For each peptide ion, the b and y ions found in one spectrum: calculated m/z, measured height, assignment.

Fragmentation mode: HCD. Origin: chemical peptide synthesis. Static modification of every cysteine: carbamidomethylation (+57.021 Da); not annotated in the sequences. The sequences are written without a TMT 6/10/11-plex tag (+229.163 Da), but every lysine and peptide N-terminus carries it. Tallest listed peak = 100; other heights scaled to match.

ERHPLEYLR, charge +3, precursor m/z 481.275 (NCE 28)
175.119(91) = y1;
258.161(53) = b2^2;
326.690(66) = b3^2;
359.213(9) = b1;
395.727(83) = y6^2;
431.758(21) = b5^2;
451.266(34) = y3;
464.256(72) = y7^2;
496.280(95) = b6^2;
515.314(56) = b2;
542.307(15) = y8^2;
577.811(99) = b7^2;
580.309(22) = y4;
634.353(100) = b8^2;
652.373(9) = b3;
693.393(12) = y5;
790.446(54) = y6;
927.505(14) = y7

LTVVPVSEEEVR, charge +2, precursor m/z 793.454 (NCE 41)
175.119(94) = y1;
274.187(81) = y2;
343.254(72) = b1;
403.230(23) = y3;
444.302(97) = b2;
532.273(27) = y4;
543.370(93) = b3;
642.439(100) = b4;
739.492(4) = b5;
748.347(11) = y6;
838.560(10) = b6;
925.592(6) = b7;
944.468(66) = y8;
1043.537(25) = y9;
1142.605(14) = y10;
1243.653(30) = y11

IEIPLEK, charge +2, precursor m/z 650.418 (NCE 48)
343.254(49) = b1;
376.276(29) = y1;
472.297(100) = b2;
505.318(14) = y2;
585.381(11) = b3;
618.402(6) = y3;
682.434(2) = b4;
715.455(29) = y4;
795.518(1) = b5;
828.539(2) = y5;
957.582(1) = y6

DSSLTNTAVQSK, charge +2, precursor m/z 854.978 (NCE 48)
345.197(82) = b1;
376.276(27) = y1;
432.229(53) = b2;
463.308(36) = y2;
519.261(100) = b3;
591.366(23) = y3;
632.345(44) = b4;
690.435(11) = y4;
733.393(24) = b5;
761.472(6) = y5;
847.436(32) = b6;
862.520(4) = y6;
948.484(21) = b7;
1019.521(9) = b8

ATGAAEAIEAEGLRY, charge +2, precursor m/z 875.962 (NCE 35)
301.207(82) = b1;
338.182(9) = y2;
402.255(33) = b2;
451.266(5) = y3;
459.276(40) = b3;
508.288(98) = y4;
530.314(59) = b4;
601.351(43) = b5;
637.330(8) = y5;
708.367(58) = y6;
730.393(82) = b6;
785.425(29) = b14^2;
801.430(100) = b7;
837.410(12) = y7;
914.514(40) = b8;
950.494(11) = y8;
1021.531(29) = y9;
1043.557(28) = b9;
1114.594(11) = b10;
1150.574(8) = y10;
1221.611(13) = y11;
1243.637(11) = b11;
1300.658(5) = b12;
1349.670(14) = y13;
1450.717(18) = y14

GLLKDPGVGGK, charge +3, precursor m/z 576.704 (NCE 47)
287.192(37) = b1;
372.234(4) = y6^2;
376.276(43) = y1;
400.276(64) = b2;
433.297(16) = y2;
435.812(9) = b4^2;
490.319(61) = y3;
493.326(82) = b5^2;
513.360(29) = b3;
570.363(10) = b7^2;
589.387(12) = y4;
646.409(22) = y5;
743.461(100) = y6;
858.488(7) = y7;
985.645(10) = b5